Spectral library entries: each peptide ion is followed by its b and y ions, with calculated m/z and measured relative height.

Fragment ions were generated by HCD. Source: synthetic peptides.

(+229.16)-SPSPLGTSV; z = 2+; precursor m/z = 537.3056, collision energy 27
{118.086, 9} "y1+",{205.118, 100} "y2+",{306.166, 9} "y3+",{317.202, 6} "b1+"
{363.187, 7} "y4+",{501.287, 58} "b3+",{573.324, 7} "y6+",{711.424, 98} "b5+"
{768.445, 66} "b6+",{869.493, 76} "b7+",{956.525, 6} "b8+"

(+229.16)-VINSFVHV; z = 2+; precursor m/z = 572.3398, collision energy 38
{255.145, 100} "y2+",{329.239, 20} "b1+",{354.214, 6} "y3+",{442.323, 15} "b2+"
{513.800, 7} "b7++",{556.366, 20} "b3+",{588.314, 1} "y5+",{643.398, 66} "b4+"
{790.466, 94} "b5+",{889.534, 56} "b6+"

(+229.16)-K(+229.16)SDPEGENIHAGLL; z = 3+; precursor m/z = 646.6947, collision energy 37
{245.186, 2} "y2+",{294.218, 2} "b1++",{337.734, 1} "b2++",{395.247, 100} "b3++"
{443.774, 1} "b4++",{508.295, 11} "b5++",{510.303, 4} "y5+",{536.806, 6} "b6++"
{587.428, 1} "b1+",{601.327, 25} "b7++",{658.348, 91} "b8++",{714.890, 30} "b9++"
{789.487, 7} "b3+",{1149.590, 1} "y11+",{1315.689, 2} "b8+"

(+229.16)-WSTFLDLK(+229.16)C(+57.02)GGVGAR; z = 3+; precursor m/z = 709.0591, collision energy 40
{175.119, 100} "y1+",{246.156, 7} "y2+",{303.178, 9} "y3+",{402.246, 7} "y4+"
{416.250, 36} "b1+",{459.267, 8} "y5+",{503.282, 24} "b2+",{516.289, 22} "y6+"
{517.292, 9} "y8++",{573.834, 93} "y9++",{604.329, 27} "b3+",{631.348, 7} "y10++"
{676.320, 24} "y7+",{687.890, 6} "y11++",{725.429, 18} "b8++",{751.398, 32} "b4+"
{761.424, 11} "y12++",{805.444, 7} "b9++",{811.948, 14} "y13++",{833.955, 6} "b10++"
{855.464, 32} "y14++",{862.466, 24} "b11++",{864.482, 14} "b5+",{940.511, 12} "b13++"
{976.029, 10} "b14++",{979.509, 61} "b6+",{1033.577, 14} "y8+",{1092.593, 9} "b7+"
{1146.661, 18} "y9+",{1374.772, 6} "y11+",{1521.841, 6} "y12+"

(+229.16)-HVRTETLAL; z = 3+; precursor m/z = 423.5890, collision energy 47
{132.102, 100} "y1+",{184.118, 6} "b1++",{203.139, 17} "y2+",{233.652, 1} "b2++"
{311.703, 19} "b3++",{362.227, 8} "b4++",{367.229, 65} "b1+",{426.748, 55} "b5++"
{466.298, 24} "b2+",{477.272, 9} "b6++",{533.814, 1} "b7++",{622.399, 2} "b3+"
{852.489, 5} "b5+",{953.537, 2} "b6+"

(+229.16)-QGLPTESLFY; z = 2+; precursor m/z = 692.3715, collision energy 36
{182.081, 9} "y1+",{329.150, 15} "y2+",{358.229, 6} "b1+",{415.250, 13} "b2+"
{528.334, 100} "b3+",{726.435, 16} "b5+",{855.477, 29} "b6+",{942.509, 56} "b7+"
{1055.593, 18} "b8+"